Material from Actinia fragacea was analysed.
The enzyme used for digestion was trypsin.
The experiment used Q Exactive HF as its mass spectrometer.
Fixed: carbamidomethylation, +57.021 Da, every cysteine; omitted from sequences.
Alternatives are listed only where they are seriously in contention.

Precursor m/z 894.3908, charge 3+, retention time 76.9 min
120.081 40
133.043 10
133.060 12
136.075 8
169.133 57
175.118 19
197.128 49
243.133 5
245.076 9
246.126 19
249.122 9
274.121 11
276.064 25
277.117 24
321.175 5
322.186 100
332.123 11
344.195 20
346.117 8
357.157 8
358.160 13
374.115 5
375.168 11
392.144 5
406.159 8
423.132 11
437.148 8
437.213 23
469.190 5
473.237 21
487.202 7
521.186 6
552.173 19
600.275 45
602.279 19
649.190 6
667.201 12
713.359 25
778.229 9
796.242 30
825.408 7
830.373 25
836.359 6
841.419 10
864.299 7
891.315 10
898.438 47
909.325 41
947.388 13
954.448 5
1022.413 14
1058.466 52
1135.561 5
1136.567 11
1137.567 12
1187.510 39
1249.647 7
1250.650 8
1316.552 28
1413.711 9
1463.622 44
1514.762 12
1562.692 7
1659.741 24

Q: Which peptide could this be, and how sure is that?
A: DCFEDELIPVFEECGQIYDFR 0.99

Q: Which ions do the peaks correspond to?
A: 120.081 (immonium F); 133.043 (immonium C(cam)); 136.075 (immonium Y); 169.133 (int. PV-CO); 175.118 (y1); 197.128 (int. PV); 243.133 (int. EL); 245.076 (int. ED); 249.122 (int. FE-CO); 276.064 (b2); 277.117 (int. FE); 322.186 (y2); 344.195 (int. PVF); 346.117 (int. CGQ); 358.160 (int. DEL); 374.115 (int. EDE); 392.144 (int. FED); 406.159 (int. FEE); 423.132 (b3); 437.148 (int. CFE); 437.213 (y3); 473.237 (int. PVFE); 487.202 (int. EDEL); 521.186 (int. FEDE); 552.173 (b4); 600.275 (y4); 602.279 (int. PVFEE); 649.190 (b5-H2O); 667.201 (b5); 713.359 (y5); 778.229 (b6-H2O); 796.242 (b6); 830.373 (y13++); 841.419 (y6); 891.315 (b7-H2O); 898.438 (y7); 909.325 (b7); 1022.413 (b8); 1058.466 (y8); 1187.510 (y9); 1316.552 (y10); 1463.622 (y11); 1562.692 (y12); 1659.741 (y13)

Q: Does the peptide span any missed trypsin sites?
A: It has none.

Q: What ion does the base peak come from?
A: That peak, m/z 322.186, is y2: the last 2 residues (FR), charge 1+.

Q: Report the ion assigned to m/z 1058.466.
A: The peak at m/z 1058.466 comes from y8, that is, the last 8 residues (CGQIYDFR), charge 1+.

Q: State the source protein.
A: Heterogeneous nuclear ribonucleoprotein R-like (LOC116302305, A0A6P8IKW7, Actinia tenebrosa), residues 164 to 184.